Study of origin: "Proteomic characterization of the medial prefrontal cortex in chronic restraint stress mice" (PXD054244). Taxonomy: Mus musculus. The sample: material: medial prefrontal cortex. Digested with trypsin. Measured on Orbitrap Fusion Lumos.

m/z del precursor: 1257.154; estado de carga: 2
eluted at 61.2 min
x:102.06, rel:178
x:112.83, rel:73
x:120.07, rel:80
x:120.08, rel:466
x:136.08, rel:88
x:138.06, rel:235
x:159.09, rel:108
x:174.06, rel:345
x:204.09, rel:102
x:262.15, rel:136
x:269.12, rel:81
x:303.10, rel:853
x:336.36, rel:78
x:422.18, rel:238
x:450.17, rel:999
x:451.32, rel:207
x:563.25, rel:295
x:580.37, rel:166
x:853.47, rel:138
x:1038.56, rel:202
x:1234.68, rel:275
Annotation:
- y1, 451.32
- y2, 580.37
- y6, 1038.56
- y8, 1234.68
- b1, 174.06
- b2, 303.10
- b3, 450.17
- b4, 563.25
- a3, 422.18
- imm. E, 102.06
- imm. F, 120.08
Sequence: [Acetyl]-MEFLLGNPFSTPVGQC[Carbamidomethyl]LEK[TMTpro]
Conf.: 90%
PTMs: acetylation on the N-terminus, carbamidomethylation on C16 and a TMTpro tag on K19
Calculated mass: 2512.2667 Da
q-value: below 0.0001
Protein's organism: Mus musculus
Observed mass: 2512.293 Da
Stretches of unproven order: L5-T11, P12-V13, G14-L17